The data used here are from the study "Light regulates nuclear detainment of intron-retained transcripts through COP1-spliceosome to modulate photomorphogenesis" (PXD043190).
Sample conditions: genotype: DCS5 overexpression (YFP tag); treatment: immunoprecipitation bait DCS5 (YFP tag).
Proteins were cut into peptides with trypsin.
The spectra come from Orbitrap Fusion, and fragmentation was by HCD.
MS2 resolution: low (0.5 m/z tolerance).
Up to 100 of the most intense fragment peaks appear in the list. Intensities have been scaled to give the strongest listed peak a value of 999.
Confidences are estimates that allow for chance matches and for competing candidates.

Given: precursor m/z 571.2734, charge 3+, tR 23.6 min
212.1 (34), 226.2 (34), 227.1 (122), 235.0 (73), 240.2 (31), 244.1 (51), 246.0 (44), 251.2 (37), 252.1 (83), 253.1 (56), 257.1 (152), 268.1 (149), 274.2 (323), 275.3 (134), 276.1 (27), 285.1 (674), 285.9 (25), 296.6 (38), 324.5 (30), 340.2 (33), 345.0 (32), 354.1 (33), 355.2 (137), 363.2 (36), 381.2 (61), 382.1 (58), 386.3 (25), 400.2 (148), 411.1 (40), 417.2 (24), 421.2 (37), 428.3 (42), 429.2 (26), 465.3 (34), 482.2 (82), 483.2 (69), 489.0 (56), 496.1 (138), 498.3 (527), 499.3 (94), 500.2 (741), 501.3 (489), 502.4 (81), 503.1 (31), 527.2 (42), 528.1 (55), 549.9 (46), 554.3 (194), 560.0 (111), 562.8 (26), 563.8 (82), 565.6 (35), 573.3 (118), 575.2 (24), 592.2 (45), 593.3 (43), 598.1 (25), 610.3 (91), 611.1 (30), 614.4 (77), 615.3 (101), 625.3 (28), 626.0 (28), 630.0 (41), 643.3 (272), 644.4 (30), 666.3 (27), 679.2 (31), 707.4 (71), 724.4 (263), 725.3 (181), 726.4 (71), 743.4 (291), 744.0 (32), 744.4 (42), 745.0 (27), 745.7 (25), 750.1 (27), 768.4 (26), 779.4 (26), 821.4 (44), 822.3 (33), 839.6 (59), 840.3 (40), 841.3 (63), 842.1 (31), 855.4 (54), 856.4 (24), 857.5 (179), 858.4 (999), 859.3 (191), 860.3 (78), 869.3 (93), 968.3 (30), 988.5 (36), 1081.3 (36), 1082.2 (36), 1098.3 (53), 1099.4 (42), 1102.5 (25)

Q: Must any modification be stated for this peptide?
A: No, there is none to report.

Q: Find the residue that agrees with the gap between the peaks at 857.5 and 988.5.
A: Peak-to-peak difference 131.0; matches methionine (M), residue mass 131.0.

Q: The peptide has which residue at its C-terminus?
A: That is lysine (K).

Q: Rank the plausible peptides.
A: NHETQNMNELPEKK
Confidence: 99%

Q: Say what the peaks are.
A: 252.1 (b2), 275.3 (y2), 381.2 (b3), 386.3 (y3-H2O), 482.2 (b4), 501.3 (y4), 502.4 (y4 isotope), 592.2 (b5-H2O), 610.3 (b5), 611.1 (b5 isotope), 614.4 (y5), 666.3 (y11++), 724.4 (b6), 743.4 (y6), 855.4 (b7), 856.4 (b7 isotope), 857.5 (y7), 988.5 (y8)